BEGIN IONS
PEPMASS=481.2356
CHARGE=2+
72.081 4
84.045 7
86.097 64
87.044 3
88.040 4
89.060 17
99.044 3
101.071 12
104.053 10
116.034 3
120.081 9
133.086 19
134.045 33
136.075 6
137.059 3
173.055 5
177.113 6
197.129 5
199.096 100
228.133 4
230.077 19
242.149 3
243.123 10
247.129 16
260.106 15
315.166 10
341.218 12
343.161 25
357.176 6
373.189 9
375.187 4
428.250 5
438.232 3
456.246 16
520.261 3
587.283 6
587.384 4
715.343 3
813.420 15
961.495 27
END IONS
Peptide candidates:
1) DGGLLMQLD, 99%
Modified residues: none | Elemental formula: C40H68N10O15S | Calculated mass: 960.4586 Da | Cleavages seen: 7 of 8 | Observed mass: 960.457 Da | Cleavage: one end was not made by the enzyme
Peak assignments:
84.045  immonium Q-NH3
86.097  immonium L/I
88.040  a1
101.071  immonium Q
104.053  immonium M
116.034  y1-H2O
134.045  y1
173.055  b2
228.133  internal GGL
230.077  b3
242.149  internal QL
247.129  y2
260.106  internal MQ
315.166  a4
341.218  internal GGLL
343.161  b4
357.176  y3-H2O
373.189  internal LMQ
375.187  y3
428.250  a5
438.232  b5-H2O
456.246  b5
587.283  b6
715.343  b7

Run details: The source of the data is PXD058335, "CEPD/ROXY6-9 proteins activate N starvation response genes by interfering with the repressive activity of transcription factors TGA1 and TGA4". Organism(s): Arabidopsis thaliana. Sample conditions: strain: Col-0; material: root; treatment: biotin 150 µM, 1 h; extract: streptavidin pull-down of biotinylated proteins. Proteins were proteolysed with trypsin. Instrument for these spectra: Q Exactive HF. Fragments with a clear isotope pattern were recalculated as singly charged ions.